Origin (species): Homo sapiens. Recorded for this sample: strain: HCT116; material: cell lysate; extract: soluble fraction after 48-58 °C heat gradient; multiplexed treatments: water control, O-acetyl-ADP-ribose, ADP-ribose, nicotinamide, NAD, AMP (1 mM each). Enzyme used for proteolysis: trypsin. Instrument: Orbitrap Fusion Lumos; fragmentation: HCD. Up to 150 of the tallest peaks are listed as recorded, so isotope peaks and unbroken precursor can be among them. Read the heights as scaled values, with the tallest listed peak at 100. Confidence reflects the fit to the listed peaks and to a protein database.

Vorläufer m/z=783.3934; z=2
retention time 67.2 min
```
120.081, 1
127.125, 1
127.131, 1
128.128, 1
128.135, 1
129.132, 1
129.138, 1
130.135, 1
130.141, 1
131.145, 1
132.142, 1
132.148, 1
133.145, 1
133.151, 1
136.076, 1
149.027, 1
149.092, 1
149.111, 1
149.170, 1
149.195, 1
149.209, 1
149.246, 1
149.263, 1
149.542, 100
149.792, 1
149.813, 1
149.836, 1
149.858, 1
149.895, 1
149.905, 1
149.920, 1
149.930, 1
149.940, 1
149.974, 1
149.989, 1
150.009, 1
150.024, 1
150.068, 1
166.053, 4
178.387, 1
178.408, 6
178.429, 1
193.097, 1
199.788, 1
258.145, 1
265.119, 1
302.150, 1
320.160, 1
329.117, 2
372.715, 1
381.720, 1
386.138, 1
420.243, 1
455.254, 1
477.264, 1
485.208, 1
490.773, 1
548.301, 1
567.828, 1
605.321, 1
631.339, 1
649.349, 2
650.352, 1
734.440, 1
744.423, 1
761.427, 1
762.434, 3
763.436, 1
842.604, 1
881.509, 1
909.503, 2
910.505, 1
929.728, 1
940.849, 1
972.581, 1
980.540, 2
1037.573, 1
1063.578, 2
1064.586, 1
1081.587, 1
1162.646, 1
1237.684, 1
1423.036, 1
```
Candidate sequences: {"[TMTpro]-DGATLFATVGYM[Oxidation]": "90%"}
PTMs: a TMTpro tag on the N-terminus and oxidation on M12
Calculated monoisotopic mass: 1564.7768 Da
Error: -2.9 ppm
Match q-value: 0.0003
Taxon: Homo sapiens
Peptide ends: one end was not made by the enzyme
Order taken from the database: none
Ions assigned: 166.053 y1 | 762.434 b5 | 909.503 b6 | 649.349 b4 | 980.540 b7 | 329.117 y2 | 1063.578 b8-18 | 120.081 imm. F | 386.138 y3 | 1081.587 b8 | 136.076 imm. Y | 631.339 b4-18 | 744.423 b5-18 | 548.301 b3 | 485.208 y4 | 420.243 b1 | 128.128 reporter | 1237.684 b10 | 1162.646 b9-18 | 129.138 reporter | 128.135 reporter | 133.151 reporter | 127.131 reporter | 881.509 a6 | 132.148 reporter | 265.119 y2-64 | 130.135 reporter | 133.145 reporter | 734.440 a5 | 910.505 b6 M+1 | 650.352 b4 M+1 | 763.436 b5 M+1 | 132.142 reporter | 1064.586 b8-18 M+1 | 131.145 reporter | 127.125 reporter | 130.141 reporter | 129.132 reporter | 477.264 b2